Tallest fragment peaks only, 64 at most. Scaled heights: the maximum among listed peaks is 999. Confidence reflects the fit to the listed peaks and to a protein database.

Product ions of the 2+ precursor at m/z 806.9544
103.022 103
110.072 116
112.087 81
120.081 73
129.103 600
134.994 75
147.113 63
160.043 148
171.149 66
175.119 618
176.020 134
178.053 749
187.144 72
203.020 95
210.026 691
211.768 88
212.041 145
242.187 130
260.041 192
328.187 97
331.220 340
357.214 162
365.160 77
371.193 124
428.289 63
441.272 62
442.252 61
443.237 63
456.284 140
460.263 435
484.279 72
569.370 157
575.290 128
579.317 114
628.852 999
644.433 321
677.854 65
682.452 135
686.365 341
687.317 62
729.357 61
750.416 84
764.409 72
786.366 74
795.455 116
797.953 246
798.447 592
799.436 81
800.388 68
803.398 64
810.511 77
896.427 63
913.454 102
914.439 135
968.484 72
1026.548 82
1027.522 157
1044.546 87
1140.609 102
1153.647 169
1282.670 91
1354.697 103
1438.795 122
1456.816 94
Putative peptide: no confident match

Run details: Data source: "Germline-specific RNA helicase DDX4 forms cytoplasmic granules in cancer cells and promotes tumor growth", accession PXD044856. The origin of the sample is Homo sapiens. Sample details: treatment: anti-DDX4 immunoprecipitation; extract: immunoprecipitate. The proteins had been digested by trypsin. These are HCD spectra acquired on LTQ Orbitrap Elite.